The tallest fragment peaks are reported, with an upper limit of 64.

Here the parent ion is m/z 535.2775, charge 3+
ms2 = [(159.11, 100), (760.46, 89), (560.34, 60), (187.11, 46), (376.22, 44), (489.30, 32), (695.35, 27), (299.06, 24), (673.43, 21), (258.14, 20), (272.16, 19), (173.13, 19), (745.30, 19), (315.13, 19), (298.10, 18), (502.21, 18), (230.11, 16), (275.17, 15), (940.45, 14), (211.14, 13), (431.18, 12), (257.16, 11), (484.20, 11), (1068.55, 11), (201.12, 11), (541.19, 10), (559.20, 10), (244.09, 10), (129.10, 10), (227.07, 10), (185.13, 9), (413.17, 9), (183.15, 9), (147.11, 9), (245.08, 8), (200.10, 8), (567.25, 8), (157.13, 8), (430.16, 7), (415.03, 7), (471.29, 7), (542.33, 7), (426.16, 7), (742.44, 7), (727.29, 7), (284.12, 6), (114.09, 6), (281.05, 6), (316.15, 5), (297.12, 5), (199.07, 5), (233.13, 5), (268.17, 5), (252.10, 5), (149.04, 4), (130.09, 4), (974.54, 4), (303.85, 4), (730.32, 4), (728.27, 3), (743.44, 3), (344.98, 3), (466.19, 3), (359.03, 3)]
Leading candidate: SVEDAQDVSLALTQK (near certain)
Mods: none; Molecular formula: C67H114N18O27; Monoisotopic mass: 1602.8101 Da; Error: +0.4 ppm; Source protein: Collagen alpha-3(VI) chain (Col6a3, E9PWQ3); Position in protein: 1752-1766; Species: Mus musculus; Neutral mass: 1602.811 Da; Residues the ladder does not order: S1-V2
Explained peaks: 129.10 (y1-H2O), 130.09 (y1-NH3), 147.11 (y1), 157.13 (LA-CO internal), 159.11 (a2), 173.13 (SL-CO internal), 185.13 (LA internal), 187.11 (b2), 200.10 (AQ internal), 201.12 (SL internal), 227.07 (ED-H2O internal), 230.11 (TQ internal), 244.09 (QD internal), 245.08 (ED internal), 257.16 (y2-H2O), 258.14 (y2-NH3), 272.16 (y5-NH3 2+), 275.17 (y2), 315.13 (DAQ internal), 316.15 (b3), 376.22 (y3), 430.16 (DAQD internal), 431.18 (b4), 471.29 (y4-H2O), 484.20 (b5-H2O), 489.30 (y4), 502.21 (b5), 542.33 (y5-H2O), 560.34 (y5), 673.43 (y6), 727.29 (b7-H2O), 728.27 (b7-NH3), 742.44 (y7-H2O), 743.44 (y7-NH3), 745.30 (b7), 760.46 (y7), 974.54 (y9)

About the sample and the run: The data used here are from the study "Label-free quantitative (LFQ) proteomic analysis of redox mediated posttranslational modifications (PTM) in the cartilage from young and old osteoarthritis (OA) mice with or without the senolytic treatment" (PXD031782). The analysed material came from Mus musculus. Sample conditions: strain: C57BL/6; material: knee joint cartilage; health: osteoarthritis (anterior cruciate ligament transection). Protease: trypsin. Instrument: Q Exactive HF.